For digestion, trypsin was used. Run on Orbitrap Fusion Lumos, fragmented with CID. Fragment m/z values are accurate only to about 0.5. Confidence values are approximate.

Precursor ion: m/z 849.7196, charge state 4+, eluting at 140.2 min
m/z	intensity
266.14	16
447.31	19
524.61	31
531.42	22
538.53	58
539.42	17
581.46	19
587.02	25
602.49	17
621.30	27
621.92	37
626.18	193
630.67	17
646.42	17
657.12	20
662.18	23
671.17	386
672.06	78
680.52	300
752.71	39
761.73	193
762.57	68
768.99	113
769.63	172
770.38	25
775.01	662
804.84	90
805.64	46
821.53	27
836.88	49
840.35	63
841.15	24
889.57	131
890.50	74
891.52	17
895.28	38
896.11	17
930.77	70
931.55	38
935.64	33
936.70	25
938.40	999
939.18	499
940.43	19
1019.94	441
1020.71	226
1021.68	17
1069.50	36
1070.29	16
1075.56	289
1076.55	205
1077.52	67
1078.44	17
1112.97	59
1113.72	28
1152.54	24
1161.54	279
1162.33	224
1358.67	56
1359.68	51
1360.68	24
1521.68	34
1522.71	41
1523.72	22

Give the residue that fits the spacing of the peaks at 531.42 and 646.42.
Subtraction gives 115.00, which matches the residue mass of aspartate (D) (115.03).

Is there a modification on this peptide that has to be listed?
Yes. Reportable: a TMT 6/10/11-plex tag on the N-terminus and a TMT 6/10/11-plex tag on K18.

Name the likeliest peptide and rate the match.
{"(tmt)-MAVDQDWPSVYPVAAPFK(tmt)PSAVPLPVR": "99%"}

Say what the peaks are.
581.46  y5
680.52  y6
935.64  y9
804.84  y13++
840.35  y14++
938.40  y16++
626.18  y16+++
1019.94  y17++
1069.50  y18++
1112.97  y19++
1161.54  y20++
531.42  b3
646.42  b4
1075.56  b7
1358.67  b10
1521.68  b11
761.73  b11++
895.28  b14++
930.77  b15++
821.53  y8-NH3
889.57  b6 or y15++
936.70  y9 iso1
1076.55  b7 iso1
1359.68  b10 iso1

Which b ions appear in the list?
b3, b4, b7, b10, b11, b14 and b15.

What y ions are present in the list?
y5, y6, y9, y13, y14, y16, y17, y18, y19 and y20.